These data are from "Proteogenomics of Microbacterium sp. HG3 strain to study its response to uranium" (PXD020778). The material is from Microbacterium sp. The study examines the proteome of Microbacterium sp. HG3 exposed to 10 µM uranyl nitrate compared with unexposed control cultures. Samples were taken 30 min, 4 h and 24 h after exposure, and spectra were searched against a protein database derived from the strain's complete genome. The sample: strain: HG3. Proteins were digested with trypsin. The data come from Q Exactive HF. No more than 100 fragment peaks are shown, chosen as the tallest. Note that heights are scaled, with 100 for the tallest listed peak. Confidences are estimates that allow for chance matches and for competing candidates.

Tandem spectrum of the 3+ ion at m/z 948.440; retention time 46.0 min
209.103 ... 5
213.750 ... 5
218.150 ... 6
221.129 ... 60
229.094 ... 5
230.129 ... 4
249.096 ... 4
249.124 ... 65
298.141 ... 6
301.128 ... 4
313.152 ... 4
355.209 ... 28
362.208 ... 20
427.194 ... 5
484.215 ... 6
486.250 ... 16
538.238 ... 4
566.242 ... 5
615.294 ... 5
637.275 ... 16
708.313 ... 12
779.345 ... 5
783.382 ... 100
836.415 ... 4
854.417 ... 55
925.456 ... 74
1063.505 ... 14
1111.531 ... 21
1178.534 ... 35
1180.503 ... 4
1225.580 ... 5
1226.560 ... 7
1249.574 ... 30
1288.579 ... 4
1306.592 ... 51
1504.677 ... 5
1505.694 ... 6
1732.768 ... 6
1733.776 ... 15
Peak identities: 218.15 = y2 +AK, 355.21 = y3 +H, 486.25 = y4 +M, 615.29 = y5 +E, 783.38 = y7 +PA, 854.42 = y8 +A, 925.46 = y9 +A, 1111.53 = y10 +W, 1225.58 = y11 +N, 249.12 = b2 +TF, 362.21 = b3 +I, 1063.51 = b9, 1178.53 = b10 +D, 1249.57 = b11 +A, 1306.59 = b12 +G, 1732.77 = b16, 836.42 = y8-H2O, 1288.58 = b12-H2O, 221.13 = a2, 209.10 = int(HA), 229.09 = int(NN), 298.14 = int(PAE), 301.13 = int(NW), 313.15 = int(PTN), 427.19 = int(PTNN), 566.24 = int(PAEMH), 637.28 = int(PAEMHA)
Suggested sequence: TFIASEREEDAGPTNNWAAPAEMHAK 99%
Modifications: none
Calculated monoisotopic mass: 2842.2981 Da
Neutral mass: 2842.298 Da